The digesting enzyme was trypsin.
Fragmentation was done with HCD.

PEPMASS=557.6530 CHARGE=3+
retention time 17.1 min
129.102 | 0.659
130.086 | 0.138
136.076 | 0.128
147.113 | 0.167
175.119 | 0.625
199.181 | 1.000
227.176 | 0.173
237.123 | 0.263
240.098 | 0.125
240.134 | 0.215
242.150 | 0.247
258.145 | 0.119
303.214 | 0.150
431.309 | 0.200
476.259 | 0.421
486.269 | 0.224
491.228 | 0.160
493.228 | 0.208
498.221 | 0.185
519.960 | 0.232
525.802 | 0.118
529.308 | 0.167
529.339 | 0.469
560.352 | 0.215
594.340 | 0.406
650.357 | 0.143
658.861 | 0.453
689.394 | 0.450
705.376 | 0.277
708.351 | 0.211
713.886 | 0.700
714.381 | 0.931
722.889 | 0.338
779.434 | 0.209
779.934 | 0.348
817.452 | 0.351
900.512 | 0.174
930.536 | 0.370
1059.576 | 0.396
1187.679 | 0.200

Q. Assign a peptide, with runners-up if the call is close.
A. LLQEKELQEEKKR, almost certain, 99%

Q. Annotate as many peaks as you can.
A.
175.119 y1
199.181 a2
227.176 b2
240.134 internal EK-H2O
242.150 internal LQ
258.145 internal EK
303.214 y2
431.309 y3
519.960 y12+++
560.352 y4
594.340 y9++
658.861 y10++
689.394 y5
713.886 y11-H2O++
714.381 y11-NH3++
722.889 y11++
779.434 y12++
779.934 y12++ 13C
817.452 y6
930.536 y7
1059.576 y8
1187.679 y9